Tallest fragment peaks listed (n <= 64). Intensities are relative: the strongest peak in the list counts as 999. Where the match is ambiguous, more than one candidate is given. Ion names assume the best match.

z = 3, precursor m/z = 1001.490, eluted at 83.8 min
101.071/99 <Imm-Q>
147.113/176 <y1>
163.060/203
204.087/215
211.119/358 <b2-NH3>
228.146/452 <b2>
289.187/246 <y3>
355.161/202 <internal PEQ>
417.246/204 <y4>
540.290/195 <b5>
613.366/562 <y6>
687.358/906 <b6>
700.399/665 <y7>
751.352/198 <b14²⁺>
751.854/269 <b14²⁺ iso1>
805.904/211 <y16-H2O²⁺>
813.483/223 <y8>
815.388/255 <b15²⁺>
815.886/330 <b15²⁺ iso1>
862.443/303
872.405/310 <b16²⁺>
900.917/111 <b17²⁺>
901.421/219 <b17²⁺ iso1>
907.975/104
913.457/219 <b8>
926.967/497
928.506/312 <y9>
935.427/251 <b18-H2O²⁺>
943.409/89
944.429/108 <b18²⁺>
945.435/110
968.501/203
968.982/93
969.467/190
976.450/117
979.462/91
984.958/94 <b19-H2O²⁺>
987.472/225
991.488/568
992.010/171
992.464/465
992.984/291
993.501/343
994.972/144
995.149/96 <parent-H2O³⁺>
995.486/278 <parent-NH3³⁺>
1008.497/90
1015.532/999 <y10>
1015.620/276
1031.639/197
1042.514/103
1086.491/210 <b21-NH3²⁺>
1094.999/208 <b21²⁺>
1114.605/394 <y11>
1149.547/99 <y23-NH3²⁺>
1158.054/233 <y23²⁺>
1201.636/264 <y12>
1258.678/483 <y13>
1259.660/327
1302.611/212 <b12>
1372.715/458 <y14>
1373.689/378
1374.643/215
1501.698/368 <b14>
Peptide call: ARPSQFPEQSSSAQQNGSVSDISPVQAAK picked at isotope +1 (90%)
Modifications: none; Theoretical neutral mass: 3000.4537 Da; Explained intensity: 66%; Observed mass: 3001.448 Da (M+1 peak); Order not fixed by the main ion series: A1-R2, P3-Q5, P7-E8, Q9-S12, A13-Q14, P24-V25

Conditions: Biological source: Homo sapiens. The sample: material: cells; strain: 143B.TK- and its rho0 derivative (mixed); method: SILAC labelling, Q Exactive; silac mix: rho0 cells versus parental 143B.TK- cells. Proteolysis: trypsin. How were the ions fragmented? By HCD.